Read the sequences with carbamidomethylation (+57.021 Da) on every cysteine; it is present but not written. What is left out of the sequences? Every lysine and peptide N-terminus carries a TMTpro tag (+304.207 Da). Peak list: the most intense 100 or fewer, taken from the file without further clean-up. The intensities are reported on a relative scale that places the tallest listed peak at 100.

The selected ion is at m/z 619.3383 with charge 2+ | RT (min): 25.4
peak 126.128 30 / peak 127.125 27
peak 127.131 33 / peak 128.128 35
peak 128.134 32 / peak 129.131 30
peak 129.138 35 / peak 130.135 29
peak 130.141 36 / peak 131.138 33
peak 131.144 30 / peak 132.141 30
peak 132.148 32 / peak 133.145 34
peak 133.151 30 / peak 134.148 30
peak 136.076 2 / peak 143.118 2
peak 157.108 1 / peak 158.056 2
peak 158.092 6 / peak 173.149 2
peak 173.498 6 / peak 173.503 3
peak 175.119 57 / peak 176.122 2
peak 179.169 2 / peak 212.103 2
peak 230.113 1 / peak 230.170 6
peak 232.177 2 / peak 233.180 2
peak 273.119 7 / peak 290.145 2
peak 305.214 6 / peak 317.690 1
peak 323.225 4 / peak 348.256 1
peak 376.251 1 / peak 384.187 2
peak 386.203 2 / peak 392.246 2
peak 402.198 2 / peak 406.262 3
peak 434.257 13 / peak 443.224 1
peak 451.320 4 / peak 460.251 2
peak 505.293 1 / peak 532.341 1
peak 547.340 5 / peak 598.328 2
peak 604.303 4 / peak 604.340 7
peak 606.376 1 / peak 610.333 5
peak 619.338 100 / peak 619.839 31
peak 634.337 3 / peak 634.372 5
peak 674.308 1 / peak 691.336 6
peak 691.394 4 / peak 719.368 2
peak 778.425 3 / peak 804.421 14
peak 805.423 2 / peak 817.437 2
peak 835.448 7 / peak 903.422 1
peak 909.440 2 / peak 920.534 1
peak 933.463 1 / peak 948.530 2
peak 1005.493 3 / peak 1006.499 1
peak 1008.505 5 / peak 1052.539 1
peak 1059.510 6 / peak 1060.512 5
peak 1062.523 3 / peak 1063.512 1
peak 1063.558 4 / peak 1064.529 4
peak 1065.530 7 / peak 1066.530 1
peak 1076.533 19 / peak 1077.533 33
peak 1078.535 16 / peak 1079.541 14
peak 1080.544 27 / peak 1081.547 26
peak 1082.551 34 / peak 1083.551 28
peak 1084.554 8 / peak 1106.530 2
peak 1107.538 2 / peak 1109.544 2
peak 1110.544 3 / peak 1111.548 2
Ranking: {"ELSGSGLDR": 0.99}
Elemental formula: C45[13C]7H89N13[15N]2O19; Theoretical neutral mass: 1236.6635 Da; Intensity explained: 71%; Bonds covered: 8 of 8
Marked peaks:
126.128: reporter ion
127.125: reporter ion
127.131: reporter ion
128.128: reporter ion
128.134: reporter ion
129.131: reporter ion
129.138: reporter ion
130.135: reporter ion
130.141: reporter ion
131.138: reporter ion
131.144: reporter ion
132.141: reporter ion
132.148: reporter ion
133.145: reporter ion
133.151: reporter ion
134.148: reporter ion
157.108: y1-H2O
158.092: y1-NH3
175.119: y1
176.122: y1 13C
273.119: y2-NH3
290.145: y2
305.214: cleaved tag
386.203: y3-NH3
406.262: a1
434.257: b1
443.224: y4-NH3
460.251: y4
547.340: b2
604.303: y6
606.376: a3
610.333: precursor-H2O²⁺
619.338: precursor²⁺
619.839: precursor²⁺ 13C
634.372: b3
674.308: y7-NH3
691.336: y7
691.394: b4
778.425: b5
804.421: y8
805.423: y8 13C
817.437: b6-H2O
835.448: b6
920.534: a7
948.530: b7
1063.558: b8

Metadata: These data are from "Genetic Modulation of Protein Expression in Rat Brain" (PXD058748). The sample was obtained from Rattus norvegicus. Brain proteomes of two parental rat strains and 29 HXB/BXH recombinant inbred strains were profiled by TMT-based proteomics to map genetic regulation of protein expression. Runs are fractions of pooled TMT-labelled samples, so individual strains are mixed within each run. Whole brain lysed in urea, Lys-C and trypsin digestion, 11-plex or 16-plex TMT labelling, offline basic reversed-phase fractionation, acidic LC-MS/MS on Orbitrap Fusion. Recorded for this sample: material: whole brain. Proteins were proteolysed with trypsin. For these measurements the instrument was Orbitrap Fusion and fragmentation was done by HCD.